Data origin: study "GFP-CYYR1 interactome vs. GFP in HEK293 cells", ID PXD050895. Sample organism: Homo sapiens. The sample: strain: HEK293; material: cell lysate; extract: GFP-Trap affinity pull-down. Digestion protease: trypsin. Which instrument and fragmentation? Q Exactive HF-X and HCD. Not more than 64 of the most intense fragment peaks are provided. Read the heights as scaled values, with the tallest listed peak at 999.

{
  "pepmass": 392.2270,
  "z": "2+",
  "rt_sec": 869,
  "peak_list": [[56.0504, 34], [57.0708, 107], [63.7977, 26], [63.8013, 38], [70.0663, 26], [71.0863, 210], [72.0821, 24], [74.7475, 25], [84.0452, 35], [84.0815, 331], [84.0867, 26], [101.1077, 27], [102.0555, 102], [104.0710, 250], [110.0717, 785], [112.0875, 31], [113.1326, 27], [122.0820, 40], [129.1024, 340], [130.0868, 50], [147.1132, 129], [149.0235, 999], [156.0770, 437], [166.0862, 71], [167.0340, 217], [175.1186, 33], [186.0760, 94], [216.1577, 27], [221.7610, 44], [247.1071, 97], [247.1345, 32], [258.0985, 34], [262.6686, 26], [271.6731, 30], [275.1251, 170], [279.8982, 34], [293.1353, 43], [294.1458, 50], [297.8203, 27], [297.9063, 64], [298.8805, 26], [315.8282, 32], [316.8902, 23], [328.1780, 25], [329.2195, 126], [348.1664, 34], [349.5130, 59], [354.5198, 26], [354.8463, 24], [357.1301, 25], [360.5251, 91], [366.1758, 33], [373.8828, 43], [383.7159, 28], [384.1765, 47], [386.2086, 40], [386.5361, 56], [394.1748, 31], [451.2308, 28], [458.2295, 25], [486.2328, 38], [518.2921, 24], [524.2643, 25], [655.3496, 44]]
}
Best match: KHQGVSK [90%]
Chemical formula: C33H58N12O10 | Error: -0.6 ppm | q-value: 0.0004 | Protein: Anillin (ANLN, Q9NQW6) | Organism: Homo sapiens | Observed mass: 782.439 Da
Fragment annotation: 72.08 is V immonium; 84.05 is Q-NH3 immonium; 84.08 is K-NH3 immonium; 101.11 is a1; 110.07 is H immonium; 129.10 is y1-H2O; 130.09 is y1-NH3; 147.11 is y1; 328.18 is y6²⁺; 383.72 is precursor-NH3²⁺; 518.29 is y5; 655.35 is y6